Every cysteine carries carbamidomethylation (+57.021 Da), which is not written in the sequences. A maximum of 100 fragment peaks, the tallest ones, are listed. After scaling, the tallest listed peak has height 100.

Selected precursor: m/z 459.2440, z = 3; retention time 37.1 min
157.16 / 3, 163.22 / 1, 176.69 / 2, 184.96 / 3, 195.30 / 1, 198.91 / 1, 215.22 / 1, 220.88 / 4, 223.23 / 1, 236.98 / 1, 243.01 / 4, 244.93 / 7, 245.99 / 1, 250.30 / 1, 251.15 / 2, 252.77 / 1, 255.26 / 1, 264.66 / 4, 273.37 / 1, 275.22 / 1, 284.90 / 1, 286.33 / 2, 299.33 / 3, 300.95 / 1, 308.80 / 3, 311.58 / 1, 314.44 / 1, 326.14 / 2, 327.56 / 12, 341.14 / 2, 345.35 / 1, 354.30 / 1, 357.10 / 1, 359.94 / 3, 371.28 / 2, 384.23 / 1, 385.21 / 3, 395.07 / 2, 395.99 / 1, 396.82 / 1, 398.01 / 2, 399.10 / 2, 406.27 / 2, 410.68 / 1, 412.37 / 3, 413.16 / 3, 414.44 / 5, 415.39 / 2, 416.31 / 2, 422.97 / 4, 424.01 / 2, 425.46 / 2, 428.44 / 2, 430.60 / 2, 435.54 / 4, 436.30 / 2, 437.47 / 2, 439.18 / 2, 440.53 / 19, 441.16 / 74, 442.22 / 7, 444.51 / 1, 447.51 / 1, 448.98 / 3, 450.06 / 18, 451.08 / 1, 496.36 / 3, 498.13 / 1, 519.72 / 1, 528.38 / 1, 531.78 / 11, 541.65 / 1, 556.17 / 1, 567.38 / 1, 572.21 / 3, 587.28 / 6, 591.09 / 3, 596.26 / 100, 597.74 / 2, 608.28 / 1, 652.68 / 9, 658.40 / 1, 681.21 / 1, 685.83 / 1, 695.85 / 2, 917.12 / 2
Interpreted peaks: 496.36 = y_8++, 531.78 = y_9++ +A, 596.26 = y_10++ +E, 652.68 = y_11++ +L, 385.21 = b_4, 157.16 = a_2
Peptide: ALEAIMDELDKK - 98%
PTMs: none; Precursor error: +2.7 ppm; Explained intensity: 32%; Bonds covered: 4 of 11; Organism: Trichococcus patagoniensis; Order not fixed by the main ion series: I5-K12

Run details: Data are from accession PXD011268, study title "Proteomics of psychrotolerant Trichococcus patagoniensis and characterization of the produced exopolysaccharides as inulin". Sample organism: Trichococcus patagoniensis. Proteins were cut into peptides with trypsin. The fragmentation method was CID, and the measurements were made on LTQ Orbitrap. Fragment m/z values are accurate only to about 0.5.